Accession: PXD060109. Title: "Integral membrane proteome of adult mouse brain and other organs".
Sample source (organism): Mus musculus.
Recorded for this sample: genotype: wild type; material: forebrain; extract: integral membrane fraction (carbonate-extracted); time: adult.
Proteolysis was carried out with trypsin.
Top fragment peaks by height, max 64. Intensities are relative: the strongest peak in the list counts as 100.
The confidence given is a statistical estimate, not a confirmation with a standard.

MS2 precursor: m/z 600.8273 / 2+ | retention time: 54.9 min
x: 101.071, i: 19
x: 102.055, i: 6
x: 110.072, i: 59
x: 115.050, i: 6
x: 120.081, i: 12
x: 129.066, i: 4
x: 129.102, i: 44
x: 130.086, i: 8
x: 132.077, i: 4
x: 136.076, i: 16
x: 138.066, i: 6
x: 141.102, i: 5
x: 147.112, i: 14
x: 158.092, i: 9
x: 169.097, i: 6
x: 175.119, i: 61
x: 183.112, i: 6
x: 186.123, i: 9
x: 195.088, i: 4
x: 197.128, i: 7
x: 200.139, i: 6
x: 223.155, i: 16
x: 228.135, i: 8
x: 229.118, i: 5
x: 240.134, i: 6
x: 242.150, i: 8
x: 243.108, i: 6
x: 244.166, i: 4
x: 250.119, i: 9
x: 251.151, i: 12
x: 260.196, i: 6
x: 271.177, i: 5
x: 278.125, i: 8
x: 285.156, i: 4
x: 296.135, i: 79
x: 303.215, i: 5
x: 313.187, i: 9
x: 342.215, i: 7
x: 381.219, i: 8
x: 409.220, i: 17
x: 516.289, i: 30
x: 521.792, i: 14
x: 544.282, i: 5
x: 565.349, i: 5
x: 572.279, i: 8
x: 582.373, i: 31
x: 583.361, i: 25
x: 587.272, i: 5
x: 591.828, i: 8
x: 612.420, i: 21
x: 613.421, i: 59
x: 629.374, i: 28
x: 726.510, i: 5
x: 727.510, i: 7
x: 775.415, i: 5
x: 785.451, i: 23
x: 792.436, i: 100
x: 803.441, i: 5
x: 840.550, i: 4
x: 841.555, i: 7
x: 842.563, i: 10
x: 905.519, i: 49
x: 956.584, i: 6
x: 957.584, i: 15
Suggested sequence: TGHIYLGAVNR (99%)
Elemental formula: C53H85N17O15
Precursor error: -0.9 ppm
Intensity explained: 55%
Backbone bonds with an ion: 6 of 10
Precursor neutral mass: 1199.640 Da
Identified fragments: 792.436 y7 | 296.135 b3 | 175.119 y1 | 110.072 Imm-H | 905.519 y8 | 516.289 y5 | 629.374 y6 | 101.071 GA-CO internal | 409.220 b4 | 136.076 Imm-Y | 223.155 HI-CO internal | 521.792 y9 2+ | 251.151 HI internal | 158.092 y1-NH3 | 242.150 LGA internal | 278.125 b3-H2O | 228.135 GAV internal | 572.279 b5 | 775.415 y7-NH3 | 285.156 AVN internal | 129.066 GA internal | 195.088 GH internal